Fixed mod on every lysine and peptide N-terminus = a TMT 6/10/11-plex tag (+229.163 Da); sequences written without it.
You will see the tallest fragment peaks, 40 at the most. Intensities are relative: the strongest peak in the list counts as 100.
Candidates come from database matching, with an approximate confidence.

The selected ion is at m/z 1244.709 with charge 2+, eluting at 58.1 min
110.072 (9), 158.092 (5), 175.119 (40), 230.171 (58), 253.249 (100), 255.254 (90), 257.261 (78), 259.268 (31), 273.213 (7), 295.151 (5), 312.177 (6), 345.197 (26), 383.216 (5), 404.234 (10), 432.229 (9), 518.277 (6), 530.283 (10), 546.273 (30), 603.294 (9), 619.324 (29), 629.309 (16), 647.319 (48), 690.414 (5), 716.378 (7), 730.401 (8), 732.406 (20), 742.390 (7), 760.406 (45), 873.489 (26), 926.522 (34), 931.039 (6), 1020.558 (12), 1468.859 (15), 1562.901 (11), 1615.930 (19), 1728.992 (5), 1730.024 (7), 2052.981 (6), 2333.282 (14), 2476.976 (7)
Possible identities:
* DSNTLLFGQKPVTVFAHR | high, 99%
Mods: only the fixed ones | Molecular formula: C108[13C]8H184N28[15N]2O30 | Calculated mass: 2487.4004 Da | Explained intensity: 59% | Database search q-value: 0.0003 | Measured neutral mass: 2487.403 Da | Residues the ladder does not order: G8-K10, P11-V12, T13-V14
Peaks accounted for: cleaved tag at 230.171, b4 at 647.319, b5 at 760.406, y1 at 175.119, y8 at 926.522, b3 at 546.273, a4 at 619.324, b6 at 873.489, b1 at 345.197, a5 at 732.406, y12 at 1615.930, b4-H2O at 629.309, y11 at 1468.859, b7 at 1020.558, b10 at 1562.901, a2 at 404.234, y4 at 530.283, imm H at 110.072, b2 at 432.229, y6 at 730.401, b5-H2O at 742.390, y2 at 312.177, a3 at 518.277, y1-NH3 at 158.092, internal FGQK at 690.414, y3 at 383.216, y2-NH3 at 295.151

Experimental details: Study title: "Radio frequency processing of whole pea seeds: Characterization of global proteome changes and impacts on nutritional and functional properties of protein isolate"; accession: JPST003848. Species: Lathyrus oleraceus subsp. oleraceus. Conditions of this sample: material: seed protein isolate. Digestion enzyme: trypsin. Analysis was carried out on Q Exactive.